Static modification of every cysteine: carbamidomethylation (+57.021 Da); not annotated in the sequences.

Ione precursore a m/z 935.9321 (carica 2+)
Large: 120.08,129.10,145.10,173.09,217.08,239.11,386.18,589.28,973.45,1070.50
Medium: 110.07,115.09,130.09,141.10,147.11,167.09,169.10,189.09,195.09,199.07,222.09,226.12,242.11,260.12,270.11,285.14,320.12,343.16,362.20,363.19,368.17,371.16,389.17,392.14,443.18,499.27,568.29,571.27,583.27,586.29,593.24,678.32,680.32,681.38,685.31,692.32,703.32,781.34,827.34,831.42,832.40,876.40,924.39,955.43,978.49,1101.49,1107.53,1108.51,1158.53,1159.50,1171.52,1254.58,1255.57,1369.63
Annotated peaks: 147.11 is y1 +K, 363.19 is y3 +SE, 589.28 is y5 +PE, 703.32 is y6 +N, 831.42 is y7 +K, 978.49 is y8 +F, 1107.53 is y9 +E, 1369.63 is y11 +DF, 685.31 is y11^2, 173.09 is b2 +TA, 260.12 is b3 +S, 389.17 is b4 +E, 129.10 is y1-H2O, 130.09 is y1-NH3, 571.27 is y5-H2O, 242.11 is b3-H2O, 371.16 is b4-H2O, 145.10 is a2, 392.14 is internal DFE, 443.18 is internal PESE, 120.08 is immonium F
Plausible peptides:
  TASEIDFEFKNPESEK: probable, 90%
Mods: none
Molecular formula: C82H123N19O31
Matched intensity: 38%
Protein's organism: Neurospora crassa
Stretches of unproven order: T1-A2, D6-F7, P12-E13, S14-E15

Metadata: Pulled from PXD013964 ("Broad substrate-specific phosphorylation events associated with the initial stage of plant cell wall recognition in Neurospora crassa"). In terms of species, the sample is from Neurospora crassa. The sample: strain: FGSC 2489; genotype: wild type; medium: Vogel's salts, pre-grown on 2% sucrose; treatment: D-galacturonic acid + L-rhamnose; dose: 1 mM each; time: 2 minute. Digest: trypsin. MS/MS acquired on Q Exactive.